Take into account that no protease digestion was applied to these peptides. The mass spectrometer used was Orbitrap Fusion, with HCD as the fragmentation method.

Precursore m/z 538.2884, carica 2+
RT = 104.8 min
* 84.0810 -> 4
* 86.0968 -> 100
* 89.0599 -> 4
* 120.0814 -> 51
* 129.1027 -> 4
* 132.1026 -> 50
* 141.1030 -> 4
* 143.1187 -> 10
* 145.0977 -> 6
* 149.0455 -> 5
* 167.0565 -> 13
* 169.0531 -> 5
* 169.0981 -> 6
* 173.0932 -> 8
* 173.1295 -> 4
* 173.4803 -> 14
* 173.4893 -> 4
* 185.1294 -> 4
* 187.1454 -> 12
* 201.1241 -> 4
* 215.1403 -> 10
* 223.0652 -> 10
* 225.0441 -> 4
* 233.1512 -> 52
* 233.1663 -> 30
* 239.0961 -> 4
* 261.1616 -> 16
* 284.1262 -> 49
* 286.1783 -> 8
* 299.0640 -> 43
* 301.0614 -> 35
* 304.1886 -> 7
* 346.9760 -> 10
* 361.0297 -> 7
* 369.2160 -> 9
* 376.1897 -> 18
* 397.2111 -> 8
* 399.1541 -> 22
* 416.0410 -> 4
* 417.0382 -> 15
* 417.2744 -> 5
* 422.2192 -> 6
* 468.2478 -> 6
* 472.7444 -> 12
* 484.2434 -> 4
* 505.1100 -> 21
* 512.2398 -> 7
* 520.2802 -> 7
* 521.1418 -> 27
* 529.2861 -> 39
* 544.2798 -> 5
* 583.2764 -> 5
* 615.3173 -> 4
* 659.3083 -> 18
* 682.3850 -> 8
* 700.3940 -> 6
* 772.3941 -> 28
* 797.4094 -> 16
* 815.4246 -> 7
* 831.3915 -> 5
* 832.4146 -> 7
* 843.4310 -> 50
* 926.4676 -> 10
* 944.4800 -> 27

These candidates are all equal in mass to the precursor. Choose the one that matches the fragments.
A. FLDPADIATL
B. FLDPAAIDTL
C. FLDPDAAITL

A
Matched fragment ions of the b and y series: 13 for A, 10 for B and 10 for C.

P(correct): 0.99
Ion assignments: 86.0968 [Imm-L/I]; 120.0814 [Imm-F]; 132.1026 [y1+]; 141.1030 [int. PA-CO]; 145.0977 [int. AT-CO]; 169.0981 [int. PA]; 173.0932 [int. AT]; 185.1294 [int. IA]; 215.1403 [y2-H2O+]; 233.1512 [y2+]; 233.1663 [a2+]; 261.1616 [b2+]; 284.1262 [int. DPA]; 286.1783 [y3-H2O+]; 304.1886 [y3+]; 376.1897 [b3+]; 397.2111 [int. LDPA]; 399.1541 [int. DPAD]; 417.2744 [y4+]; 468.2478 [int. PADIA]; 529.2861 [prec-H2O++]; 544.2798 [b5+]; 659.3083 [b6+]; 682.3850 [y7-H2O+]; 700.3940 [y7+]; 772.3941 [b7+]; 797.4094 [y8-H2O+]; 815.4246 [y8+]; 843.4310 [b8+]; 926.4676 [b9-H2O+]; 944.4800 [b9+]